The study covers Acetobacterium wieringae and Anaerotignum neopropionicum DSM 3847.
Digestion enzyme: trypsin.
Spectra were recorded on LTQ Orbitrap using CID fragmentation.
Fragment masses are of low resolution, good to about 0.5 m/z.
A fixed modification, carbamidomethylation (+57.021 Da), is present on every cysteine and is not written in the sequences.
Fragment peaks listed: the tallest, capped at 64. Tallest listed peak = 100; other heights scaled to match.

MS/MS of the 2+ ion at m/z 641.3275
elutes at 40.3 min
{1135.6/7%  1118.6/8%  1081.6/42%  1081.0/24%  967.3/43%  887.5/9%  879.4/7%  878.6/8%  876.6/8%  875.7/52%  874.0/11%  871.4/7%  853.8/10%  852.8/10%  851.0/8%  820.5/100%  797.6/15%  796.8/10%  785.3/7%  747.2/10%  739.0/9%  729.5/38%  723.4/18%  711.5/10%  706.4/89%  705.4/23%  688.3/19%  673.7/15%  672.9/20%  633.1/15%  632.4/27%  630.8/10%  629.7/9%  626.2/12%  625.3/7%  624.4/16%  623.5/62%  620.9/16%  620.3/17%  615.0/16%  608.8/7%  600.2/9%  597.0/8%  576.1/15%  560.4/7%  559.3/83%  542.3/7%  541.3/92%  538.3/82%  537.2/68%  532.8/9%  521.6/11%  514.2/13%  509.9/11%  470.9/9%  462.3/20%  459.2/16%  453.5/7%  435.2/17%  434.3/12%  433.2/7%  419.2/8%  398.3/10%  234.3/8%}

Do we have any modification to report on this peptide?
No, none.

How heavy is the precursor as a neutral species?
M = (m/z − 1.00728) × 2 = 1280.640 Da.

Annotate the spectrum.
{"559.3": "y5", "706.4": "y6", "820.5": "y7", "967.3": "y8", "1081.6": "y9", "541.3": "y9^2", "723.4": "b6", "1135.6": "b10", "705.4": "b6-H2O", "1118.6": "b10-NH3", "434.3": "a4", "462.3": "b4 or y4", "632.4": "parent-H2O^2", "560.4": "y5 13C"}

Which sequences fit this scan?
SLNFNFPDSLK
Assignment confidence: 99%
Alternatives: none close